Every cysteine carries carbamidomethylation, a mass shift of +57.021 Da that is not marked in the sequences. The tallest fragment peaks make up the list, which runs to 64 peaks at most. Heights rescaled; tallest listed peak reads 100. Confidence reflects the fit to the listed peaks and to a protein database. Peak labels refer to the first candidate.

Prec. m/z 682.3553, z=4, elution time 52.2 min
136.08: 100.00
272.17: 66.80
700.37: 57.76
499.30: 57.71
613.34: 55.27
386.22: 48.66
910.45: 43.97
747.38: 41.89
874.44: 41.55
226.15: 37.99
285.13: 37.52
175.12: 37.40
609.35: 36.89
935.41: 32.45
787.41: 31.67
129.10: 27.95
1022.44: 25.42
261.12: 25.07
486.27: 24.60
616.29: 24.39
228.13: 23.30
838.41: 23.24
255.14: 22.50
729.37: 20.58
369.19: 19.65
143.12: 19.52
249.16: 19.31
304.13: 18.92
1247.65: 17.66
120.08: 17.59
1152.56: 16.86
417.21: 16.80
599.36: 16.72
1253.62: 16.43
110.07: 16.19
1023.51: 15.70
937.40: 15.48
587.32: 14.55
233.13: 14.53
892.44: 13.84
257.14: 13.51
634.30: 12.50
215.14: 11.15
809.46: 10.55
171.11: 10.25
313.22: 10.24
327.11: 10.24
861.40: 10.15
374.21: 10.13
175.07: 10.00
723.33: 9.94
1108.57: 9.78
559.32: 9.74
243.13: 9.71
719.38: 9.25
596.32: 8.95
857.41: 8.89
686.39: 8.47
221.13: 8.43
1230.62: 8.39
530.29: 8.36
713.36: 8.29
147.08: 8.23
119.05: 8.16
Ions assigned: immonium H 110.07, immonium F 120.08, immonium Y 136.08, int. SS-CO 147.08, int. SS 175.07, y1 175.12, int. TL 215.14, int. PK 226.15, int. NL 228.13, int. PY-CO 233.13, int. LE 243.13, y2-NH3 255.14, a2 257.14, int. PY 261.12, y2 272.17, b2 285.13, y3-NH3 369.19, int. PYI 374.21, y3 386.22, int. PKPY 486.27, y4 499.30, y5-NH3 596.32, int. PKPYI 599.36, y5 613.34, b5-H2O 616.29, b5 634.30, int. PKPYIS 686.39, y6 700.37, a6 719.38, b6-H2O 729.37, b6 747.38, y7 787.41, y8-NH3 857.41, y8 874.44, b7-H2O 892.44, b7 910.45, y11-NH3 1230.62, y11 1247.65, b10 1253.62
Proposed sequence: HFTFTLYLETPKPYISSSNLNPR with an M+1 precursor (confidence 0.90)
Source protein: Pregnancy-specific beta-1-glycoprotein 9 (PSG9, Q00887)
Residues: 137-159
Observed mass: 2725.392 Da (M+1 peak)
Order taken from the database: H1-F2, T3-T5, L8-T10, P11-K12, P13-I15

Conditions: Species sampled: Homo sapiens. Proteins were cut into peptides with trypsin. Acquired with HCD fragmentation.